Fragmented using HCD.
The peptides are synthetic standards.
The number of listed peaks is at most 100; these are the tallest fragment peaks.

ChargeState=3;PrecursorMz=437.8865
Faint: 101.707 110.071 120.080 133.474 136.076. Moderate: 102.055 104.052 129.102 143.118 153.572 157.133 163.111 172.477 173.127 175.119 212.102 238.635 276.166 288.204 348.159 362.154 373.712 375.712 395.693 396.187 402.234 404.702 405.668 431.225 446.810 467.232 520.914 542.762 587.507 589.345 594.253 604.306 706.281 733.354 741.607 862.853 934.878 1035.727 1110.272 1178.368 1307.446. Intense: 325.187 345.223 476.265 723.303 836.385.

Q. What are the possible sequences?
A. NIHNDELMGIR
Estimated probability: 99%
Also possible: none found

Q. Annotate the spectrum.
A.
* 476.265 = y4
* 345.223 = y3
* 723.303 = b6
* 836.385 = b7
* 589.345 = y5
* 238.635 = y4²⁺
* 542.762 = y9²⁺
* 594.253 = b5
* 706.281 = b6-NH3
* 104.052 = immonium M
* 288.204 = y2
* 362.154 = b6²⁺
* 175.119 = y1
* 102.055 = immonium E
* 110.071 = immonium H

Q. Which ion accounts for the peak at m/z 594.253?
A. The peak at m/z 594.253 is assigned to b5, which represents the first 5 residues (NIHND), charge 1+.

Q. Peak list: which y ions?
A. y1, y2, y3, y4, y5 and y9.

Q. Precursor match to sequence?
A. Theoretical m/z = 437.8873, thus error = -1.9 ppm.